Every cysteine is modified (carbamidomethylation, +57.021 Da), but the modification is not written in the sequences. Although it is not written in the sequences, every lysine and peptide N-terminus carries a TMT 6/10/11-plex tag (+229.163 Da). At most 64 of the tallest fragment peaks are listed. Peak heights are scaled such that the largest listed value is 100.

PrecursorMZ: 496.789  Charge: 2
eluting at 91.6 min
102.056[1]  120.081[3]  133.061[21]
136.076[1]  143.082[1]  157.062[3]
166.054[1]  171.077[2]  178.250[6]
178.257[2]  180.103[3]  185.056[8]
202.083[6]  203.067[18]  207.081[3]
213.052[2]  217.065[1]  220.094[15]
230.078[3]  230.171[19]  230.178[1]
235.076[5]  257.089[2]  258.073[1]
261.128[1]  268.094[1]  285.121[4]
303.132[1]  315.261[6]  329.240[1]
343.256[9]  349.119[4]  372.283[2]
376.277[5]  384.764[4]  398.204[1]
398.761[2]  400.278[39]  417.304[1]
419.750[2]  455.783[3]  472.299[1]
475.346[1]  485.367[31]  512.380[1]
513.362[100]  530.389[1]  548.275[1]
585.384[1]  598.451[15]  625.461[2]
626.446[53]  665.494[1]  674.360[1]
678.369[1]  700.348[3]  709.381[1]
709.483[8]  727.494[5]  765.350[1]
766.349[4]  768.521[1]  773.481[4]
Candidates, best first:
- LGLIM(+15.99)SN - 99%
Mods: oxidation on M5
Elemental formula: C40[13C]4H78N9[15N]O13S
Monoisotopic mass: 991.5575 Da
Intensity explained: 80%
Protein match: histidine kinase (Dhaf_2790, B8FX95)
Species: Desulfitobacterium hafniense
Neutral mass: 991.563 Da
Cleavage: one end was not made by the enzyme
Labelled peaks: [(513.362, "b3"), (626.446, "b4"), (400.278, "b2"), (485.367, "a3"), (133.061, "y1"), (230.171, "intact tag"), (203.067, "y2-NH3"), (598.451, "a4"), (220.094, "y2"), (343.256, "b1"), (709.483, "b5-CH4SO"), (315.261, "a1"), (202.083, "y2-H2O"), (235.076, "int(M(+15.99)S)"), (773.481, "b5"), (349.119, "y3-H2O"), (207.081, "int(M(+15.99)S-CO)"), (372.283, "a2"), (261.128, "int(IM(+15.99))"), (303.132, "y3-CH4SO"), (217.065, "int(M(+15.99)S-H2O)")]

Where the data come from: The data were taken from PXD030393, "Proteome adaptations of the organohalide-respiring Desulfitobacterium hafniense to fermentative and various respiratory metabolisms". The sample originates from Desulfitobacterium hafniense DCB-2. Sample conditions: strain: DCB-2; material: cells; extract: OFF-Gel peptide fraction; fraction: 06. Proteins were digested with trypsin. Fragmentation was carried out by HCD, with Orbitrap Fusion Lumos as the instrument.